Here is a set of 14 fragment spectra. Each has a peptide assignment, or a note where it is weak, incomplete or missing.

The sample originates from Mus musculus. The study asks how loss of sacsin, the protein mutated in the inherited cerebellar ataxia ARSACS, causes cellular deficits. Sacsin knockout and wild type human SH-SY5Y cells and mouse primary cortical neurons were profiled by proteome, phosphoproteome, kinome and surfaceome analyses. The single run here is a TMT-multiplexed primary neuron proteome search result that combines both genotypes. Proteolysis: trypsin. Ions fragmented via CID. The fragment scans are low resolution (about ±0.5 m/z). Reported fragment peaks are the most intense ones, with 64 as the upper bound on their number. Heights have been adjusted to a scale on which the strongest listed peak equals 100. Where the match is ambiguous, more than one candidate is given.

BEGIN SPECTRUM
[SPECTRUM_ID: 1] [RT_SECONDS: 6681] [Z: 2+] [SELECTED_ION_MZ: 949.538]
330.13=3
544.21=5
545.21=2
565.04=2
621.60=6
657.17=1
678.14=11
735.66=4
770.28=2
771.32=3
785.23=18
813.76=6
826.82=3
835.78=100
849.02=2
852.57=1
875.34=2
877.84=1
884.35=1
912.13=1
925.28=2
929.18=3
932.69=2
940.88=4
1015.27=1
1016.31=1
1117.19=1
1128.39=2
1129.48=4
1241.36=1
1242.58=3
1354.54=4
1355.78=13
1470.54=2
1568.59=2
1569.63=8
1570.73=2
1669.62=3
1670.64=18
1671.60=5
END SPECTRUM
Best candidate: no confident match

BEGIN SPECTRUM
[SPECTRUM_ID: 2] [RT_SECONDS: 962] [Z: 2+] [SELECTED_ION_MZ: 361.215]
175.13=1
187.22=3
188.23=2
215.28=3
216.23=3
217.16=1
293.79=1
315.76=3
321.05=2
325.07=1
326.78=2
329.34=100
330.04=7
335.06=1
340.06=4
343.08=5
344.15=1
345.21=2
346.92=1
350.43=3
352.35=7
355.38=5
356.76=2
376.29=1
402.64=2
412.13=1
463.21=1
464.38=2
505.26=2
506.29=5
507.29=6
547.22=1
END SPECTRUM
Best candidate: unknown

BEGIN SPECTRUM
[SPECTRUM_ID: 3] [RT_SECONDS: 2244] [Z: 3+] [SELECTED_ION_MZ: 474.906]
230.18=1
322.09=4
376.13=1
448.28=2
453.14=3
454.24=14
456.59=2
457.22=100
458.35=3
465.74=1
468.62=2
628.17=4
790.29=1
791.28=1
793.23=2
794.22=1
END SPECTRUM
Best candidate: unassigned

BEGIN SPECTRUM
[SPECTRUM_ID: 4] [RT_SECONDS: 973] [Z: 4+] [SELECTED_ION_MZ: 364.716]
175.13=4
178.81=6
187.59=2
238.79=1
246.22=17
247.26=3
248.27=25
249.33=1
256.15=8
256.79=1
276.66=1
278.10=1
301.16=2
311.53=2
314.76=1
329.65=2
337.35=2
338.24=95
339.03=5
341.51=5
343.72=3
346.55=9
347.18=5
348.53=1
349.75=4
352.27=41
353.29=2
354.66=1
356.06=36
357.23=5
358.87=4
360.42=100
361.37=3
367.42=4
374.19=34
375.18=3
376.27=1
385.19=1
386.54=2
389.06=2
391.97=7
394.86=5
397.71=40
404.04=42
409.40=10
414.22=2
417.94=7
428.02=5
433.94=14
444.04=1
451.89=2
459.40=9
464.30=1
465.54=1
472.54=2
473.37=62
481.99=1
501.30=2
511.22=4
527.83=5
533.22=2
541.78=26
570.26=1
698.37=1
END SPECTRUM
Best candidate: no confident match

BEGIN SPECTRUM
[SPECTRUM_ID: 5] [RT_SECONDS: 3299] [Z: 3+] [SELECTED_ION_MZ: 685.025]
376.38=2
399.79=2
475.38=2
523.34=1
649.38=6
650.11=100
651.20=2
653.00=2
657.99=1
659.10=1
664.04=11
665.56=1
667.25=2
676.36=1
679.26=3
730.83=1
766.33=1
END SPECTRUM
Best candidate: unassigned

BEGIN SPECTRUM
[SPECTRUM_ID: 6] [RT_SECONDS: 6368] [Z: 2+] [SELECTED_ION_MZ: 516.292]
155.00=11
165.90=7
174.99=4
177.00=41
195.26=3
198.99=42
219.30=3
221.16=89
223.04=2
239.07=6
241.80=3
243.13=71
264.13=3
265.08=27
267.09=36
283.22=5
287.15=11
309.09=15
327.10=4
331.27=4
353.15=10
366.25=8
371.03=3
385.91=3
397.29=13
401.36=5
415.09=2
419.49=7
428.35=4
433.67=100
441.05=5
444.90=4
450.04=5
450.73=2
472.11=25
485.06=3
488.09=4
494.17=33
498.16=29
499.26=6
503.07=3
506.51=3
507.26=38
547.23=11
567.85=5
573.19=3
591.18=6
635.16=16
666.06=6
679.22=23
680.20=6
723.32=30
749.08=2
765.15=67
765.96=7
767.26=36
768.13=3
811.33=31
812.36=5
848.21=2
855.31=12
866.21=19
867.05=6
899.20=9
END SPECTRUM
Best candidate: unassigned

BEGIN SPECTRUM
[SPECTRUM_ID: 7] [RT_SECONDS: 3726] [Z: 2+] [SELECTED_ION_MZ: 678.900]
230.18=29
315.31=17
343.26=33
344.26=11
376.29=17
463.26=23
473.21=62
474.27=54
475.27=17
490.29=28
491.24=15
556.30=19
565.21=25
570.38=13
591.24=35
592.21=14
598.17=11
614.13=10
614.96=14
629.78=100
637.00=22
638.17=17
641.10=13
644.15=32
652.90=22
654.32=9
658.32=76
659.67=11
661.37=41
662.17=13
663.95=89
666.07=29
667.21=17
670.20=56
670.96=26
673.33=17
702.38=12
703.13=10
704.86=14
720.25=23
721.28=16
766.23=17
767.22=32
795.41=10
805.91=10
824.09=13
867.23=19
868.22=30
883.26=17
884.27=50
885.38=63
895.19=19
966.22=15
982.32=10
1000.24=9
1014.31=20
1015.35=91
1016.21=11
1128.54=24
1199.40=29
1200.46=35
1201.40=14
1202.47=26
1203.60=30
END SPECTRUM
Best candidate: (tmt)-IFFEQSK(tmt)
How sure: likely
Annotated peaks:
* 376.29 = y1
* 463.26 = y2
* 591.24 = y3
* 720.25 = y4
* 1014.31 = y6
* 343.26 = b1
* 490.29 = b2
* 766.23 = b4
* 702.38 = y4-H2O
* 315.31 = a1
* 670.20 = precursor-H2O 2+
* 592.21 = y3 iso1

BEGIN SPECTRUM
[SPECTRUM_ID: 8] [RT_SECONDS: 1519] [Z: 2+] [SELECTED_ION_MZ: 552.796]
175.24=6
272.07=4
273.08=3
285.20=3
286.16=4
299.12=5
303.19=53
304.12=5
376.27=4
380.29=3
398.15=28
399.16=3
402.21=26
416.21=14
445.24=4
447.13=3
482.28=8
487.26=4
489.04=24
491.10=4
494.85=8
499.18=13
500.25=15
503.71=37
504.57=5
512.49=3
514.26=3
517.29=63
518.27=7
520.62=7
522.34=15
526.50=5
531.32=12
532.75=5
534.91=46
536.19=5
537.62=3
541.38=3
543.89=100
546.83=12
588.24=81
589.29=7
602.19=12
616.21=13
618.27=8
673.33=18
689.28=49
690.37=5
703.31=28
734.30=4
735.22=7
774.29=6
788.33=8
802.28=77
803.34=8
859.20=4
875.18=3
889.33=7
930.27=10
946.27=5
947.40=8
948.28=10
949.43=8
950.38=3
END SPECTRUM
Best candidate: (tmt)-QDESIQR
How sure: toss-up
Alternatives: (tmt)-EGADISQR (long shot)
The evidence is split between these peptides.
Annotated peaks, assuming the first:
* 175.24 = y1
* 303.19 = y2
* 416.21 = y3
* 602.19 = b3
* 689.28 = b4
* 802.28 = b5
* 930.27 = b6
* 285.20 = y2-H2O
* 286.16 = y2-NH3
* 398.15 = y3-H2O
* 445.24 = a2
* 543.89 = precursor-H2O 2+
* 690.37 = b4 iso1
* 803.34 = b5 iso1

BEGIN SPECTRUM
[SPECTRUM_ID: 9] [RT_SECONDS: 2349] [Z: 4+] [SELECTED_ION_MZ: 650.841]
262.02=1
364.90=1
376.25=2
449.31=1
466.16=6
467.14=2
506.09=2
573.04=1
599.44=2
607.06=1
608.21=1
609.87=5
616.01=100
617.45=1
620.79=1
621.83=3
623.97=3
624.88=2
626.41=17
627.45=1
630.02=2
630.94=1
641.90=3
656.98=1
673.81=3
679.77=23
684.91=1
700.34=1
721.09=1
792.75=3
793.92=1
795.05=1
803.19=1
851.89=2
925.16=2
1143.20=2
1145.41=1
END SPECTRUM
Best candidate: (tmt)-AAGAVEAVC(cam)TGHTGK(tmt)VS(ph)PPPR
How sure: toss-up
Alternatives: (tmt)-AAGAVEAVC(cam)TGHT(ph)GK(tmt)VSPPPR (long shot)
The doubt is over which residue is modified.
Annotated peaks, assuming the first:
* 466.16 = y4
* 623.97 = b15 3+
* 679.77 = b17-H3PO4 3+
* 626.41 = precursor-H3PO4 4+
* 467.14 = y4 iso1

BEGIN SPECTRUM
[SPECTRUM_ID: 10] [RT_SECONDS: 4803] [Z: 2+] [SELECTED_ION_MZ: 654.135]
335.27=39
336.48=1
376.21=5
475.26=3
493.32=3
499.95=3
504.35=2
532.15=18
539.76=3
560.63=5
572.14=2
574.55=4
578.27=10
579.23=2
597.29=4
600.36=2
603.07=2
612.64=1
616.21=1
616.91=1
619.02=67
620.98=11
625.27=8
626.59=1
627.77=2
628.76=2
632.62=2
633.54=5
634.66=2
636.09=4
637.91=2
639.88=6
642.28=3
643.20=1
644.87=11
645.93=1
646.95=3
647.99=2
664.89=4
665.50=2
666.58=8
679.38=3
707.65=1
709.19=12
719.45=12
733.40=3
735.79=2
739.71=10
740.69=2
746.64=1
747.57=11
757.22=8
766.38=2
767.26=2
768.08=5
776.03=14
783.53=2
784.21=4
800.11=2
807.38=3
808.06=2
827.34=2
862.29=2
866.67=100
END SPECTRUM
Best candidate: unknown

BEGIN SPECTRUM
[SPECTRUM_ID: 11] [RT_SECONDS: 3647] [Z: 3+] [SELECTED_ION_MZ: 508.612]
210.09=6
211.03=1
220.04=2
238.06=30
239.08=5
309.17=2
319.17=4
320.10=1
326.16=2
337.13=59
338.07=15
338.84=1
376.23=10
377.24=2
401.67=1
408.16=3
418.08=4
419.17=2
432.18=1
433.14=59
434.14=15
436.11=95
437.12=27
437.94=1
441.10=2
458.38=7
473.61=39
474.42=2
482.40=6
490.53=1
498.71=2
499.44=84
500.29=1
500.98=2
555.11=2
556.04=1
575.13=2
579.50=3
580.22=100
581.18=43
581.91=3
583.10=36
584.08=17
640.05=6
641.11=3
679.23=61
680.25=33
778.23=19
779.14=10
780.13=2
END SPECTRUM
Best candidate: unassigned

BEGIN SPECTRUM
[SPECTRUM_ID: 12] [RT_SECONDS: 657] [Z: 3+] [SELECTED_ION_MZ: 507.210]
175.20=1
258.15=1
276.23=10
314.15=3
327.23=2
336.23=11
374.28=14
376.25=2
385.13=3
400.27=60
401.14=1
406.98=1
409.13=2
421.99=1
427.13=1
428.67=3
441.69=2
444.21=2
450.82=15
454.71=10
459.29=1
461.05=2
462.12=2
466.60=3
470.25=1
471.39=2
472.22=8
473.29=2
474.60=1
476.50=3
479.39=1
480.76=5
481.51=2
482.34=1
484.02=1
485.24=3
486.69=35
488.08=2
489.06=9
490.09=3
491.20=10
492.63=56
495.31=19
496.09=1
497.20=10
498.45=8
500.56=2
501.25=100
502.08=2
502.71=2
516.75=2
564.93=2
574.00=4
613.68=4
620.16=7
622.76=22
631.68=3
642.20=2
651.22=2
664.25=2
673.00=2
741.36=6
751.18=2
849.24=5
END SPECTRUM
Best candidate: unassigned

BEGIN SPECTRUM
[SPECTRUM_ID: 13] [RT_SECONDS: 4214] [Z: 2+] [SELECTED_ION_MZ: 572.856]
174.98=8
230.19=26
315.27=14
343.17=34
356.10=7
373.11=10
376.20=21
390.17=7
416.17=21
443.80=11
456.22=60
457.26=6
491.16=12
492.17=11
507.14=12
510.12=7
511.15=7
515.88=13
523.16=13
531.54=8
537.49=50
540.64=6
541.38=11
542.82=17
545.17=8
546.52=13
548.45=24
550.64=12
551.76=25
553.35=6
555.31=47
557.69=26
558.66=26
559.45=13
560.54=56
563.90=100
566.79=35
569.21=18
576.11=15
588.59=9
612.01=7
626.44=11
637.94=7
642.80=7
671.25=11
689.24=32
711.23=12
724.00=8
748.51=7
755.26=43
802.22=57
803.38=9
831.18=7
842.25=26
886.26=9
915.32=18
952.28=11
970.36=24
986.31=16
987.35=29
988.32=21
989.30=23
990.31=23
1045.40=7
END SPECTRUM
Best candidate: (tmt)-LLLWSQR
How sure: likely
Annotated peaks:
* 174.98 = y1
* 390.17 = y3
* 576.11 = y4
* 689.24 = y5
* 802.22 = y6
* 343.17 = b1
* 456.22 = b2
* 569.21 = b3
* 755.26 = b4
* 842.25 = b5
* 970.36 = b6
* 671.25 = y5-H2O
* 952.28 = b6-H2O
* 541.38 = a3
* 563.90 = precursor-H2O 2+
* 457.26 = b2 iso1
* 803.38 = y6 iso1

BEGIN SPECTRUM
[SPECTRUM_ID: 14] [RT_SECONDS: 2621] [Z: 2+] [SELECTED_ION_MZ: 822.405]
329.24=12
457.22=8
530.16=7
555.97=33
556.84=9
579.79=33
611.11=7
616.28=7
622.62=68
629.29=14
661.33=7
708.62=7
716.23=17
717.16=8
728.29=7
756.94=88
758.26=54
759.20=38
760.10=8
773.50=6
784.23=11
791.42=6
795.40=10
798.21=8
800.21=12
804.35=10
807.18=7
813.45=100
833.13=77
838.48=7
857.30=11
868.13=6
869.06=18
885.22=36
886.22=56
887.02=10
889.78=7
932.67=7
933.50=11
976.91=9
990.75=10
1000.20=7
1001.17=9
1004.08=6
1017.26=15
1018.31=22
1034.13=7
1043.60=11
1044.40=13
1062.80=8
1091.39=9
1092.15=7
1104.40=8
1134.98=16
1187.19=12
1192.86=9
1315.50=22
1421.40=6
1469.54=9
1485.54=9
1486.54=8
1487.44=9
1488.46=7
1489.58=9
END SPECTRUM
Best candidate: unknown